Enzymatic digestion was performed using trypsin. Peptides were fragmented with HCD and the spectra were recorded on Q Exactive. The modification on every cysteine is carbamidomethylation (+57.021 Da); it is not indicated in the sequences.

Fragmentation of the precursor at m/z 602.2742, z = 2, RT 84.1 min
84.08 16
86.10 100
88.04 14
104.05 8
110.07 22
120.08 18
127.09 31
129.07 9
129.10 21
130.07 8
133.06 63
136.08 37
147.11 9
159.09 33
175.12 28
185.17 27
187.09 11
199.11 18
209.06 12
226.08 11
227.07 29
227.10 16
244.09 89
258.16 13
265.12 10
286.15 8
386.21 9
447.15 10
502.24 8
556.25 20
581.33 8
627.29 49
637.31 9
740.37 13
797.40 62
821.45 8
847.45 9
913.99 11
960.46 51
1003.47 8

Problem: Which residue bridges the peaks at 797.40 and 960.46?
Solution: The gap is 163.06, which matches tyrosine (Y), residue mass 163.06.

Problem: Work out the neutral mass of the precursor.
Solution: Neutral mass = 2 × (m/z − 1.00728) = 1202.534 Da.

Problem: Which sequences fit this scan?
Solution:
#1 DQYGIASYMR - 0.99

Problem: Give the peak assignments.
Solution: 86.10 imm(L/I), 88.04 a_1, 104.05 imm(M), 136.08 imm(Y), 175.12 y_1, 226.08 b_2-H2O, 227.07 b_2-NH3, 244.09 b_2, 447.15 b_4-NH3, 556.25 y_4, 627.29 y_5, 740.37 y_6, 797.40 y_7, 960.46 y_8